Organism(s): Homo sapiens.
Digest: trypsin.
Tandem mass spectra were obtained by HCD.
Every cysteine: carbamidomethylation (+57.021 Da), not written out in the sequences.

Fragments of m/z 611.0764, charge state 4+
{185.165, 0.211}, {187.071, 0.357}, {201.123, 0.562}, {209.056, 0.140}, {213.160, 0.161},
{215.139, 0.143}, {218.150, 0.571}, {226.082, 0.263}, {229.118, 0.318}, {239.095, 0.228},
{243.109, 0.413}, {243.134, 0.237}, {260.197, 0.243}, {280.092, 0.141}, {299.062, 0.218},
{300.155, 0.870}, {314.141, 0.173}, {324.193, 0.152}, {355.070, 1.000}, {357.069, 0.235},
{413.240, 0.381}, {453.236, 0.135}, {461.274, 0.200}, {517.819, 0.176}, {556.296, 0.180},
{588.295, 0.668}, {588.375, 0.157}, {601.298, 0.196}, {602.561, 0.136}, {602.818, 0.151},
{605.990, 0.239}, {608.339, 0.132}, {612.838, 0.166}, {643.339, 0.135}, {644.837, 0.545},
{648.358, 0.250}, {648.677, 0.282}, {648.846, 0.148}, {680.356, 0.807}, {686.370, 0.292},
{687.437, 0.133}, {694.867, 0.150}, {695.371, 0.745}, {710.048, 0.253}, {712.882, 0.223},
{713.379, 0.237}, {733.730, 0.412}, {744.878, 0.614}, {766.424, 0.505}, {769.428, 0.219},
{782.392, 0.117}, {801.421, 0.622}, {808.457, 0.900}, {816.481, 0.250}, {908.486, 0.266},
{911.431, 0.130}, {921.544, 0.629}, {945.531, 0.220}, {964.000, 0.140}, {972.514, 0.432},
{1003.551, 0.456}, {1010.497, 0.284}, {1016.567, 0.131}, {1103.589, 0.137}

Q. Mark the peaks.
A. 260.197 is y(2), 588.375 is y(5), 687.437 is y(6), 816.481 is y(7), 945.531 is y(8), 1016.567 is y(9), 1103.589 is y(10), 908.486 is y(17) 2+, 605.990 is y(17) 3+, 972.514 is y(18) 2+, 648.677 is y(18) 3+, 686.370 is y(19) 3+, 710.048 is y(20) 3+, 733.730 is y(21) 3+, 243.109 is b(2), 314.141 is b(3), 713.379 is b(14) 2+, 744.878 is y(14)-NH3 2+, 964.000 is y(18)-NH3 2+, 226.082 is b(2)-NH3, 300.155 is int. EVA

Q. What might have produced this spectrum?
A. NQAAIQGRPPYAASAEEVAKELK (almost certain, 99%)

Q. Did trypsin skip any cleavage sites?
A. 1: after K20.